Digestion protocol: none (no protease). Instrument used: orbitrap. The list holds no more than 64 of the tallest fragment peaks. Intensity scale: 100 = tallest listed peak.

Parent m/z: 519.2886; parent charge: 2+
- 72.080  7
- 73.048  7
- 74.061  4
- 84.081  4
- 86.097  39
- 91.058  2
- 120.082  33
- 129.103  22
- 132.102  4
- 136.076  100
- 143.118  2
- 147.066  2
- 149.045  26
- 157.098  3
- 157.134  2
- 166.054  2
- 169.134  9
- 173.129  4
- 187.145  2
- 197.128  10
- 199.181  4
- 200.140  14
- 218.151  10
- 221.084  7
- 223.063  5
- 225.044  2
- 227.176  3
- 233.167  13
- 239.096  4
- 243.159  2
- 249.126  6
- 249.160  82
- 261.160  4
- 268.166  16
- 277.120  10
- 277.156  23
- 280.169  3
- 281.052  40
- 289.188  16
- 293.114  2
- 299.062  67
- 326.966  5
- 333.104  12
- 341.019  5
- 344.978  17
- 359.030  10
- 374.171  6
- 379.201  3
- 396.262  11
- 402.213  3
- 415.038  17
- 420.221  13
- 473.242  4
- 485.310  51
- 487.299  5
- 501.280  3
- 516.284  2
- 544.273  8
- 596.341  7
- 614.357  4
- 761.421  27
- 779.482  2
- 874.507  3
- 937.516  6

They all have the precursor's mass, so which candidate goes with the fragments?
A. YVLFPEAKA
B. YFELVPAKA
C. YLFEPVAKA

YLFEPVAKA, listed as C. Compare the matched b and y ions: 3 for A, 5 for B and 8 for C.

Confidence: very high
Annotation:
mz,ion
136.076,imm Y
249.160,a2
485.310,y5
86.097,imm L/I
120.082,imm F
761.421,y7
277.156,b2
268.166,int(PVA)
289.188,y3
200.140,y2-18
233.167,int(LF-28)
396.262,int(PVAK)
197.128,int(PV)
218.151,y2
277.120,int(FE)
169.134,int(PV-28)
72.080,imm V
596.341,y6-18
249.126,int(FE-28)
374.171,int(FEP)
261.160,int(LF)
84.081,imm K-17
473.242,int(FEPV)
614.357,y6
874.507,y8
243.159,y5^2